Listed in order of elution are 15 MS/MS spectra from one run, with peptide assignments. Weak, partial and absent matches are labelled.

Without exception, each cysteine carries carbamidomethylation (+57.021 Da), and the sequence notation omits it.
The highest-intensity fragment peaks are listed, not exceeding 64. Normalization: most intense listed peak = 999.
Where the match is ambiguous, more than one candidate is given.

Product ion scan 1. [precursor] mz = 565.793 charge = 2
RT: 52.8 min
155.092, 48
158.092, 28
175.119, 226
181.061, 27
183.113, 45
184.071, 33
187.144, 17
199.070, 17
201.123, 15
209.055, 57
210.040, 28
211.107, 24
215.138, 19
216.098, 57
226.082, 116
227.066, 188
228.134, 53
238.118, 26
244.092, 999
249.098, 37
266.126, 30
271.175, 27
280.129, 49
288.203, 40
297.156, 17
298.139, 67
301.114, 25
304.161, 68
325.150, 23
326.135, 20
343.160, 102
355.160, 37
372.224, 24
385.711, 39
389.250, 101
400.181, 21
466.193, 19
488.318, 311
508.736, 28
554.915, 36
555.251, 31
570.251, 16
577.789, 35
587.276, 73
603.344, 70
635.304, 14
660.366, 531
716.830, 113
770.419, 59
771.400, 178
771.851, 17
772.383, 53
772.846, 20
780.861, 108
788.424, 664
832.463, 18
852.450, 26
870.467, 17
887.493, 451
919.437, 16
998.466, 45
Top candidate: DQVQGDVTIR
P(correct): 0.99
Interpreted peaks: 244.092 b2, 788.424 y7, 660.366 y6, 887.493 y8, 488.318 y4, 175.119 y1, 227.066 b2-NH3, 771.400 y7-NH3, 226.082 b2-H2O, 343.160 b3, 389.250 y3, 603.344 y5, 770.419 y7-H2O, 216.098 a2, 228.134 internal QV, 183.113 internal VT-H2O, 288.203 y2, 385.711 y7-H2O^2, 158.092 y1-NH3, 271.175 y2-NH3, 301.114 internal QGD, 372.224 y3-NH3, 325.150 b3-H2O, 400.181 internal VQGD, 326.135 b3-NH3, 215.138 internal TI, 187.144 internal TI-CO, 870.467 y8-NH3, 201.123 internal VT

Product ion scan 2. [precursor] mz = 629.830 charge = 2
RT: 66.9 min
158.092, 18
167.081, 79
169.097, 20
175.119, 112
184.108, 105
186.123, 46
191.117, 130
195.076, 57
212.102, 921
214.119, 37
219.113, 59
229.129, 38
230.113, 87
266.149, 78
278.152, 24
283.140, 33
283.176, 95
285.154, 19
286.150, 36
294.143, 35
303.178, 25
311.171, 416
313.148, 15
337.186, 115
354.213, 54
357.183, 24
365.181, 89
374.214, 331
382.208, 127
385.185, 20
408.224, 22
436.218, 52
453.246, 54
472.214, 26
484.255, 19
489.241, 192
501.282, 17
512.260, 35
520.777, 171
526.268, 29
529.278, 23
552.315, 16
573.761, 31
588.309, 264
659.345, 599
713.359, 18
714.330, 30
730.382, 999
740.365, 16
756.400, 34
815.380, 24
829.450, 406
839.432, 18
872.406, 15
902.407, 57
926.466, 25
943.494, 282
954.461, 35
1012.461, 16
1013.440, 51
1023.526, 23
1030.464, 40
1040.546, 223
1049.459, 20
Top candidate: FAPNVAAVDAQR
P(correct): 0.99
Interpreted peaks: 730.382 y7, 212.102 internal PN, 659.345 y6, 311.171 internal PNV, 829.450 y8, 374.214 y3, 943.494 y9, 588.309 y5, 1040.546 y10, 489.241 y4, 520.777 y10^2, 191.117 a2, 382.208 internal APNV, 175.119 y1, 184.108 internal PN-CO, 219.113 b2, 453.246 internal PNVAA, 186.123 internal NV-CO, 214.119 internal NV, 286.150 y2-NH3, 283.140 internal APN, 472.214 y4-NH3, 303.178 y2, 926.466 y9-NH3, 1023.526 y10-NH3, 529.278 b5, 169.097 internal AP, 285.154 internal NVA, 158.092 y1-NH3, 713.359 y7-NH3, 501.282 a5, 552.315 internal PNVAAV

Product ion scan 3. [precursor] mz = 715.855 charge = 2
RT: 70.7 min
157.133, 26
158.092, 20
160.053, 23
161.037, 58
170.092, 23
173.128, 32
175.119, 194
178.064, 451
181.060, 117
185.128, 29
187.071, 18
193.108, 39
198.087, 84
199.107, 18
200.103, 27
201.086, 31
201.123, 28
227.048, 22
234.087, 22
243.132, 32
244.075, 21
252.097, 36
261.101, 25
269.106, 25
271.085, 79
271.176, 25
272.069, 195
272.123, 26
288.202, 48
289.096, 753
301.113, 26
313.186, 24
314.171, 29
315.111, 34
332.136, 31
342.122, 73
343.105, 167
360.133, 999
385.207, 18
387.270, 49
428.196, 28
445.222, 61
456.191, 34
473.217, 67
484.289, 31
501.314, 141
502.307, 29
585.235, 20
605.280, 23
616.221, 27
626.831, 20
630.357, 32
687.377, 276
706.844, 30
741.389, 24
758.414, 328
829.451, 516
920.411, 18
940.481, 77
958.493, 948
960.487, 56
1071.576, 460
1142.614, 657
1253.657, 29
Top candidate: CQAIEAAGENVIR
P(correct): 0.99
Interpreted peaks: 360.133 b3, 958.493 y9, 289.096 b2, 1142.614 y11, 829.451 y8, 1071.576 y10, 758.414 y7, 687.377 y6, 272.069 b2-NH3, 175.119 y1, 343.105 b3-NH3, 501.314 y4, 271.085 b2-H2O, 940.481 y9-H2O, 342.122 b3-H2O, 473.217 b4, 445.222 a4, 387.270 y3, 288.202 y2, 456.191 b4-NH3, 243.132 internal IE, 630.357 y5, 332.136 a3, 484.289 y4-NH3, 201.086 internal EA, 706.844 precursor-H2O^2, 185.128 internal AI, 314.171 internal AIE, 200.103 internal QA, 157.133 internal AI-CO, 272.123 internal EAA, 301.113 internal GEN, 271.176 y2-NH3, 261.101 a2, 741.389 y7-NH3, 313.186 internal QAI, 158.092 y1-NH3, 585.235 b5-NH3, 626.831 y12-H2O^2, 385.207 internal AIEA, 187.071 internal GE

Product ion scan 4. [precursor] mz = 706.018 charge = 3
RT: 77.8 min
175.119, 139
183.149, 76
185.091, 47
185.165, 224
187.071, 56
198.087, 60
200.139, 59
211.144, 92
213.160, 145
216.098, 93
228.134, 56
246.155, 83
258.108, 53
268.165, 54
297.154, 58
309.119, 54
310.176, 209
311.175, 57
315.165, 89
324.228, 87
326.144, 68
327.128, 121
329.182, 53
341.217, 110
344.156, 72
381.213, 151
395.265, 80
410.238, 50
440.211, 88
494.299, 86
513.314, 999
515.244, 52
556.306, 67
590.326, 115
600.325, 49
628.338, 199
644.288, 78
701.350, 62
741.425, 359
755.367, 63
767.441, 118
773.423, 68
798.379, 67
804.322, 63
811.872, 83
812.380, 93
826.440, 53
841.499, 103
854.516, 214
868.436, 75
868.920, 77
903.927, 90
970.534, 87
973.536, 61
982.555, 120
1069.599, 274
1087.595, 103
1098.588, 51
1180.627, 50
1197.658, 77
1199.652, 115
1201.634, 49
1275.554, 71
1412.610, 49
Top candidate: KADAEECLTQEHPLLAYK
P(correct): 0.99
Interpreted peaks: 310.176 y2, 381.213 y3, 1199.652 y10, 841.499 y7, 812.380 b14^2 13C, 903.927 b16^2, 315.165 b3, 970.534 y8, 324.228 internal PLL, 494.299 y4, 811.872 b14^2, 395.265 internal PLLA, 644.288 b6, 1275.554 b11, 804.322 b7, 200.139 b2, 297.154 b3-H2O, 258.108 internal ADA, 515.244 b5, 1098.588 y9, 1412.610 b12, 600.325 y10^2, 185.091 b4-NH3^2
Another precursor seems to contribute: LVQSQIIDPAVAR [z=2] - 175.119 y1, 213.160 b2, 246.155 y2, 341.217 b3, 513.314 y5, 556.306 b5, 628.338 y6, 741.425 y7, 1069.599 y10, 1197.658 y11

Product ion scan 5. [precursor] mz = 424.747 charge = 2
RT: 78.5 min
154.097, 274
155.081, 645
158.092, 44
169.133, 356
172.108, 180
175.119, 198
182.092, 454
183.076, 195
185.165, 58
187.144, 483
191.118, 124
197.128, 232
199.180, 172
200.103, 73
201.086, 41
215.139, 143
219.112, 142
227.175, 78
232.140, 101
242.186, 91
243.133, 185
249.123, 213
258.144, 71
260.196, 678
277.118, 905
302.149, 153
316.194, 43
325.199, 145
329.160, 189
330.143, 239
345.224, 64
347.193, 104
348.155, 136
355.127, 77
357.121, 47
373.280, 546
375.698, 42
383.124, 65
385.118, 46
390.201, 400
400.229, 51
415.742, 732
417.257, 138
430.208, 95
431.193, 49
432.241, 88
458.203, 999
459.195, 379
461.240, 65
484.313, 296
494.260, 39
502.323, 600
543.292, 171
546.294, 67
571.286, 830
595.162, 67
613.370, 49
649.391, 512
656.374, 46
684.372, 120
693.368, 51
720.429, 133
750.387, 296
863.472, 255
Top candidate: QAFELIK
P(correct): 0.99
Interpreted peaks: 458.203 b4-H2O, 277.118 internal FE, 571.286 b5-H2O, 415.742 precursor-H2O^2, 260.196 y2, 502.323 y4, 373.280 y3, 649.391 y5, 182.092 b2-H2O, 390.201 internal FEL, 484.313 y4-H2O, 330.143 b3-NH3, 249.123 internal FE-CO, 183.076 b2-NH3, 329.160 b3-H2O, 243.133 internal EL, 172.108 a2, 199.180 internal LI-CO, 325.199 y5^2, 219.112 internal AF, 348.155 internal AFE, 720.429 y6, 191.118 internal AF-CO, 684.372 b6-H2O, 242.186 y2-H2O, 227.175 internal LI, 200.103 b2, 461.240 internal AFEL, 316.194 y5-H2O^2
Another precursor seems to contribute: TIPVIGFEGGKR [z=3] - 175.119 y1, 215.139 b2, 417.257 y4, 693.368 y6, 750.387 y7, 863.472 y8

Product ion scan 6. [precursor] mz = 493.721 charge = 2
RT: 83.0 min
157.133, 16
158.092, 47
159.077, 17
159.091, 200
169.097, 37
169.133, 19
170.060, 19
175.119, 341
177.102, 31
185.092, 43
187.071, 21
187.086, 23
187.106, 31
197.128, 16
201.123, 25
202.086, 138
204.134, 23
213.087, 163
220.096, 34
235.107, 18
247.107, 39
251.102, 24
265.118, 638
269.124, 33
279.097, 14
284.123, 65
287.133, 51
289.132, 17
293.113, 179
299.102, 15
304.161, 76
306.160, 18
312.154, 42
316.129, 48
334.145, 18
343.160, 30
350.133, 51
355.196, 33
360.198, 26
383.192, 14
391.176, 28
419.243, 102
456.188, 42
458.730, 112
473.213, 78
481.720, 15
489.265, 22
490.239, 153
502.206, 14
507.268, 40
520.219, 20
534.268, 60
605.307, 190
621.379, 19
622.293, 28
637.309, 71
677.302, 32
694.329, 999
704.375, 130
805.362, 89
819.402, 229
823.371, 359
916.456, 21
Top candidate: YEGFWER
P(correct): 0.99
Interpreted peaks: 694.329 y5, 265.118 a2, 823.371 y6, 175.119 y1, 159.091 imm. W, 293.113 b2, 490.239 y3, 805.362 y6-H2O, 473.213 y3-NH3, 304.161 y2, 637.309 y4, 287.133 y2-NH3, 350.133 b3, 316.129 internal WE, 158.092 y1-NH3, 677.302 y5-NH3, 391.176 internal GFW, 187.071 internal EG, 520.219 internal EGFW, 159.077 internal EG-CO

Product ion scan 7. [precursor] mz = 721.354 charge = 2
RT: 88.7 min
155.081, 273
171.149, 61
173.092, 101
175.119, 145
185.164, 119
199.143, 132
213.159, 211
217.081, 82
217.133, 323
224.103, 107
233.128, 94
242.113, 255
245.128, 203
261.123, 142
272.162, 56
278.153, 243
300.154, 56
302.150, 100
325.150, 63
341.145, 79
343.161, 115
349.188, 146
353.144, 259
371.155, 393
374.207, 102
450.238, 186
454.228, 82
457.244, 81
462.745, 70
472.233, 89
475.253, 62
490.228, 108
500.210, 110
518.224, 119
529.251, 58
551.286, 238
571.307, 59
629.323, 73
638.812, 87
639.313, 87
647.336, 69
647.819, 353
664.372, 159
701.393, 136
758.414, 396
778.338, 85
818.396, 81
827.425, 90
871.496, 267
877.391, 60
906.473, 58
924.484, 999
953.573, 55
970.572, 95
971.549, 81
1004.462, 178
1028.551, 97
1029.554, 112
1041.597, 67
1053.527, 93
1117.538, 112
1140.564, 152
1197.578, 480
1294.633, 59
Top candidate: FPGSEPYLTTAMK
P(correct): 0.99
Interpreted peaks: 924.484 y8, 1197.578 y11, 371.155 internal PGSE, 647.819 y12^2, 217.133 a2, 155.081 internal PG, 242.113 internal PGS, 278.153 y2, 551.286 y5, 245.128 b2, 450.238 y4, 664.372 y6, 1140.564 y10, 349.188 y3, 261.123 y2-NH3, 518.224 b5, 500.210 b5-H2O, 490.228 a5, 224.103 internal PGS-H2O, 374.207 internal PYL, 173.092 internal TA, 302.150 b3, 1053.527 y9, 827.425 y7, 639.313 y12-H2O^2 13C, 638.812 y12-H2O^2, 778.338 b7, 217.081 internal SE, 454.228 y8-NH3^2, 462.745 y8^2, 647.336 y6-NH3, 475.253 internal PYLT, 1294.633 y12, 906.473 y8-H2O

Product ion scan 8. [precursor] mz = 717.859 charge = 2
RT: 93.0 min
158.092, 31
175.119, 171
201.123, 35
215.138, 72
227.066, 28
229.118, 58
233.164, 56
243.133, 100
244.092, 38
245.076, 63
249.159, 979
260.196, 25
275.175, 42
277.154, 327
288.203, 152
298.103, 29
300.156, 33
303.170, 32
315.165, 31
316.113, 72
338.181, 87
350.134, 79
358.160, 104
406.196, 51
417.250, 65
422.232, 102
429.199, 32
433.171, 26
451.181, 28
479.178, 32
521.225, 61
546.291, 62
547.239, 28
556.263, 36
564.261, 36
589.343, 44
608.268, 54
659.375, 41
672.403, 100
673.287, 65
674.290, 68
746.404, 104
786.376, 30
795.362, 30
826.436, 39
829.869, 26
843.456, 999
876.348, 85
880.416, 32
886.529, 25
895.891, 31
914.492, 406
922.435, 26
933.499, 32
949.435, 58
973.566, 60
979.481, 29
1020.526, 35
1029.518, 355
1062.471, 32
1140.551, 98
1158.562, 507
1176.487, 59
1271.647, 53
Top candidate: YLEDAPSLEELR
P(correct): 0.99
Interpreted peaks: 843.456 y7, 249.159 a2, 1158.562 y10, 914.492 y8, 1029.518 y9, 277.154 b2, 175.119 y1, 288.203 y2, 358.160 internal LED, 746.404 y6, 422.232 y7^2, 243.133 internal LE, 1140.551 y10-H2O, 215.138 internal LE-CO, 316.113 internal EDA, 245.076 internal ED, 546.291 y4, 521.225 b4, 1271.647 y11, 406.196 b3, 659.375 y5, 826.436 y7-NH3, 556.263 internal PSLEE, 201.123 internal SL, 429.199 internal LEDA, 158.092 y1-NH3, 298.103 internal EDA-H2O, 227.066 internal ED-H2O

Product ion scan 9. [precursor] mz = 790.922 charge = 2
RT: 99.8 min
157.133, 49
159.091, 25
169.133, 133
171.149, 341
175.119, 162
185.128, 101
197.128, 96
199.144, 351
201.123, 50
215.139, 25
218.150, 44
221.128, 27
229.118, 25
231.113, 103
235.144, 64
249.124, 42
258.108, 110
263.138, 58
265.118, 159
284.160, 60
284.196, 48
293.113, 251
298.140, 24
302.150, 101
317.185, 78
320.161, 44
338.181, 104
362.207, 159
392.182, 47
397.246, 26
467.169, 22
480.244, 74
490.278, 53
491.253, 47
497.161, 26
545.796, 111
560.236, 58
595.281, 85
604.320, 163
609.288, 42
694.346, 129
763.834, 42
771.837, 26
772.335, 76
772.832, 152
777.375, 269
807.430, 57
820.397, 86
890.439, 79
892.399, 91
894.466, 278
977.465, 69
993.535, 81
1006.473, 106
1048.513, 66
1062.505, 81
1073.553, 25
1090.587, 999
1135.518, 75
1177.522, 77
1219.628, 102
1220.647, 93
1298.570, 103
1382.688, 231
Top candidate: VVYEPVSLVQEYR
P(correct): 0.99
Interpreted peaks: 1090.587 y9, 199.144 b2, 171.149 a2, 894.466 y7, 293.113 internal YE, 1382.688 y11, 175.119 y1, 265.118 internal YE-CO, 362.207 b3, 169.133 internal PV-CO, 694.346 y5, 545.796 y9^2, 258.108 internal QE, 338.181 y2, 1219.628 y10, 197.128 internal PV, 595.281 y4, 993.535 y8, 235.144 internal VY-CO, 284.160 internal PVS, 263.138 internal VY, 807.430 y6, 201.123 internal SL, 392.182 internal VYE, 491.253 b4, 397.246 internal PVSL, 1073.553 y9-NH3

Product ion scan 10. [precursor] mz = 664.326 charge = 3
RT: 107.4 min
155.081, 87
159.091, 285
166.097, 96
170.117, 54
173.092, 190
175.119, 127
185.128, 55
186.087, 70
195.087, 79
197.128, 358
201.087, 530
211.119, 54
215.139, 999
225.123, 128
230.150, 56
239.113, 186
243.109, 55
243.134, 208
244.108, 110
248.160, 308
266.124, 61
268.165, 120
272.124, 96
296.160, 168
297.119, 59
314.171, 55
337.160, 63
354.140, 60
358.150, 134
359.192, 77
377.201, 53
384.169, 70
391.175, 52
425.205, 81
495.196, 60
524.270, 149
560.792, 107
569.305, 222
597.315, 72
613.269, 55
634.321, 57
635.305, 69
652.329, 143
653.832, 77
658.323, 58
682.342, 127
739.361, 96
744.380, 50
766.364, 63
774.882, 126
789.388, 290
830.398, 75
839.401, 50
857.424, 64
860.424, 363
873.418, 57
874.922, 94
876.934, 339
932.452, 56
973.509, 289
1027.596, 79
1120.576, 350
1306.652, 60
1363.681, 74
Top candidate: ELAEANGWFLAHQFETK
P(correct): 0.99
Interpreted peaks: 215.139 a2, 201.087 internal AE, 860.424 y7, 1120.576 y9, 248.160 y2, 789.388 y6, 973.509 y8, 159.091 imm. W, 243.134 b2, 173.092 internal AE-CO, 296.160 b3-H2O, 524.270 y4, 652.329 y5, 358.150 internal NGW, 225.123 b2-H2O, 682.342 y11^2, 774.882 y13^2, 244.108 internal GW, 560.792 y9^2, 739.361 y12^2, 272.124 internal AEA, 874.922 y15^2, 425.205 b4-H2O, 653.832 y10^2, 359.192 y3-H2O, 830.398 y14-H2O^2, 1363.681 y11, 186.087 internal AN, 635.305 y5-NH3, 337.160 internal AHQ, 766.364 y13-NH3^2, 266.124 internal HQ, 1306.652 y10, 658.323 precursor-H2O^3, 634.321 y5-H2O, 230.150 y2-H2O, 243.109 internal ANG, 185.128 internal LA, 314.171 b3, 377.201 y3, 391.175 internal GWF, 839.401 y14^2

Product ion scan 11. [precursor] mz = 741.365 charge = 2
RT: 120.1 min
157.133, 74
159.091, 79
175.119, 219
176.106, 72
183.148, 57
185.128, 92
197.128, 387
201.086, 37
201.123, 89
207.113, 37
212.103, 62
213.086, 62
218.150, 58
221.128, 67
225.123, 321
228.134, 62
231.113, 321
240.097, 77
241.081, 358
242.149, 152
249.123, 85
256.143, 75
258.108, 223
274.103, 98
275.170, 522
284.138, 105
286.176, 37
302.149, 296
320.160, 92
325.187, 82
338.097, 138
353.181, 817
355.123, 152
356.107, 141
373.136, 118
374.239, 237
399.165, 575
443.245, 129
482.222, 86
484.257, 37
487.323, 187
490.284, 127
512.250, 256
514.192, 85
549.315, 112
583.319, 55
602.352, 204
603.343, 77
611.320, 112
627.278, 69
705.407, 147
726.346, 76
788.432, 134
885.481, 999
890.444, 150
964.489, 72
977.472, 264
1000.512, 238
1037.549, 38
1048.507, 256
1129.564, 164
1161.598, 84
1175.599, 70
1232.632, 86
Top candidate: [-17.0265]-QLQEDPWDLVGAK
P(correct): 0.99
Interpreted peaks: 885.481 y8, 353.181 b3, 399.165 internal DPW, 275.170 y3, 197.128 a2, 225.123 b2, 512.250 internal PWDL, 1000.512 y9, 374.239 y4, 258.108 internal QE, 602.352 y6, 487.323 y5, 1129.564 y10, 242.149 internal LQ, 355.123 internal QED-H2O, 788.432 y7, 443.245 y8^2, 373.136 internal QED, 611.320 internal PWDLV, 284.138 internal PW, 201.123 y2-NH3, 482.222 b4, 514.192 internal DPWD, 325.187 a3, 159.091 imm. W, 240.097 internal QE-H2O, 256.143 internal PW-CO, 228.134 internal VGA, 213.086 internal DP, 218.150 y2, 207.113 b2-H2O
Another precursor seems to contribute: FTALASGEVDMLAR [z=2] - 175.119 y1, 249.123 b2, 320.160 b3, 490.284 y4, 890.444 y8, 977.472 y9, 1048.507 y10, 1161.598 y11, 1232.632 y12

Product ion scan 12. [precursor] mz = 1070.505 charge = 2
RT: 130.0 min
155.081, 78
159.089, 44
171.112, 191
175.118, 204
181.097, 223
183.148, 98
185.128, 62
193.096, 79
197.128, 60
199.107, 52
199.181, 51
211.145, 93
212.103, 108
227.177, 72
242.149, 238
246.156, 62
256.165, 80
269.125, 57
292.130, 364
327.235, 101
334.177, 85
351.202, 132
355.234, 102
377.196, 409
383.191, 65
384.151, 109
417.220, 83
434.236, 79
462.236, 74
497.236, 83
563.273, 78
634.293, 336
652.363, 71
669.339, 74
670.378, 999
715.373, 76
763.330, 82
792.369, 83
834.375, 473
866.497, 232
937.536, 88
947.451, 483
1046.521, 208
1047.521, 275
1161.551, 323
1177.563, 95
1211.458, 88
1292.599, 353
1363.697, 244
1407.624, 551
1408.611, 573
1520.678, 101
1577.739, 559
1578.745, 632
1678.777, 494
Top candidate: LGYQTGLDMDVIAEAADMAR
P(correct): 0.99
Interpreted peaks: 1578.745 b15 13C, 1577.739 b15, 1407.624 y13, 1678.777 y16, 947.451 y9, 834.375 y8, 377.196 y3, 292.130 internal YQ, 1292.599 y12, 634.293 y6, 1161.551 y11, 1046.521 y10, 175.118 y1, 171.112 b2, 334.177 b3, 763.330 y7, 434.236 a4, 563.273 b5, 715.373 b7-H2O, 462.236 b4, 246.156 y2, 185.128 internal IA

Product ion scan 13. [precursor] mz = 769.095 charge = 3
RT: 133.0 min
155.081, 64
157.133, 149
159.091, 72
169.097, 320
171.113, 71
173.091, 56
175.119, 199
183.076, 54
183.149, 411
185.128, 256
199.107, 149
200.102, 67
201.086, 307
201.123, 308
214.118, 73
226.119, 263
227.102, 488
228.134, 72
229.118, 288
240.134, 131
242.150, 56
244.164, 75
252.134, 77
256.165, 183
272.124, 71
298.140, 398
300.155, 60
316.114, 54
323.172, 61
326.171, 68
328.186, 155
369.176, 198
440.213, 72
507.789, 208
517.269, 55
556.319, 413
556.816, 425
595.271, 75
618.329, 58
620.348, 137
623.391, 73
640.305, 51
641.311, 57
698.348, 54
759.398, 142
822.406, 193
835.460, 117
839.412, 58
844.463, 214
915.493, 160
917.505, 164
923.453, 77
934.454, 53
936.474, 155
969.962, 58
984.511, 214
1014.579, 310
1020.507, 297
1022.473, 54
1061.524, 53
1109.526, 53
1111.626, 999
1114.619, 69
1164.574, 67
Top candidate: LAAFQVEPQPIPPGSLMQLIR
P(correct): 0.90
Interpreted peaks: 1111.626 y10, 556.816 y10^2 13C, 556.319 y10^2, 1014.579 y9, 185.128 b2, 984.511 b9, 507.789 y9^2, 175.119 y1, 256.165 b3, 157.133 a2, 759.398 b7, 252.134 internal PPG, 326.171 internal VEP, 323.172 internal PQP
Another precursor seems to contribute: DLVVAWMASEADPTSDGAFGLR [z=3] - 229.118 b2, 328.186 b3, 620.348 y6, 822.406 y8, 923.453 y9, 1020.507 y10

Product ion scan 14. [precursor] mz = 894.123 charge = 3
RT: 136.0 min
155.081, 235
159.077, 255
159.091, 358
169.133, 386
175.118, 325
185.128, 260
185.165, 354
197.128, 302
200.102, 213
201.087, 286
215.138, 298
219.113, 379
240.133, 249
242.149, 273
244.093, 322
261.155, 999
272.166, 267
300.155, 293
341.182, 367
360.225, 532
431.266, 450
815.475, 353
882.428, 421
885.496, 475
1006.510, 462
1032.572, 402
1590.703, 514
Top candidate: TGLSIGDFDVIESNEAFAAQALAVNK
P(correct): 0.60
Interpreted peaks: 261.155 y2, 360.225 y3, 431.266 y4, 1032.572 y10, 341.182 b4-H2O, 272.166 b3, 159.077 b2

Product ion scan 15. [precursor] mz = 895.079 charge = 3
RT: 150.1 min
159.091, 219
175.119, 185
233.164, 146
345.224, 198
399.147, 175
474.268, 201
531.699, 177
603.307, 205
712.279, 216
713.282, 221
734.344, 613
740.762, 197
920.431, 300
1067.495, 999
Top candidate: AAMGNAYPESPADDLIFWMEELGR
P(correct): 0.90
Interpreted peaks: 1067.495 y8, 734.344 y6, 920.431 y7, 159.091 imm. W, 603.307 y5, 474.268 y4, 345.224 y3, 175.119 y1

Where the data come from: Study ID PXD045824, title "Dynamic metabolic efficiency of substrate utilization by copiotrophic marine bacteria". The study covers Alteromonas macleodii and Ruegeria pomeroyi DSS-3. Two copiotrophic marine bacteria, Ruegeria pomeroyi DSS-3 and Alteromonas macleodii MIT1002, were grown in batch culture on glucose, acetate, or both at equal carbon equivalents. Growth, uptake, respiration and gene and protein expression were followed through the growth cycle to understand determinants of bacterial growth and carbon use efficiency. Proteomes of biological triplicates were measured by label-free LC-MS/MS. Experimental condition: strain: DSS-3; material: cells; medium: acetate. The protease used was trypsin. The instrument in this experiment was Orbitrap Fusion.